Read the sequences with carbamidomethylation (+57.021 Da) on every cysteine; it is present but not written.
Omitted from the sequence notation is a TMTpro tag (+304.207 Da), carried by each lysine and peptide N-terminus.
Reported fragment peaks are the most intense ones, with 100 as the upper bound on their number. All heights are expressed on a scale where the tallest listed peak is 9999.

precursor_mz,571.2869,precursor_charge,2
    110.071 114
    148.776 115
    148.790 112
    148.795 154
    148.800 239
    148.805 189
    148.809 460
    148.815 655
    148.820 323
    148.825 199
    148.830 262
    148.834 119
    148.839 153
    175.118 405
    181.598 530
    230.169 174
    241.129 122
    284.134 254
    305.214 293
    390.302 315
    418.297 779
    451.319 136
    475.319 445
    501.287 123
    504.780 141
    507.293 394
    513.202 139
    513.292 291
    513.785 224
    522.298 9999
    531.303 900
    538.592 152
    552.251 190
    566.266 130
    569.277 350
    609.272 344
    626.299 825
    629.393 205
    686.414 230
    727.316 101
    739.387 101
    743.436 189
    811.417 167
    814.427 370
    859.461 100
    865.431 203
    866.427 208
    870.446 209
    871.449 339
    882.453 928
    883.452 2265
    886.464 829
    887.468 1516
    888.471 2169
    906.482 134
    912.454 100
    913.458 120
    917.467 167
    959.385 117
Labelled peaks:
y1	175.118
cleaved tag	305.214
a1	390.302
b1	418.297
b2	475.319
p-H3PO4 2+	522.298
y7-H3PO4	569.277
y8-H3PO4	626.299
b4	629.393
b5	686.414
b6	743.436
Interpretation: LGPGGGGS[Phospho]R
Match confidence: confident, 99%
Monoisotopic mass: 1140.5613 Da
Backbone bonds with an ion: 6 of 8
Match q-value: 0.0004
From protein: Transmembrane protein 11, mitochondrial (Tmem11, Q8BK08)
Taxon: Mus musculus

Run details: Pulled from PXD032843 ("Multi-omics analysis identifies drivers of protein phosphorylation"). The sample material stems from Mus musculus. Sample conditions: strain: Collaborative Cross strains (mixed in multiplex); material: heart; treatment: fasted 6 hours; extract: Fe-NTA phosphopeptide enrichment; multiplexed samples: male and female mice of 58 Collaborative Cross strains plus pooled reference. Enzyme used for proteolysis: trypsin. Frag. method: HCD.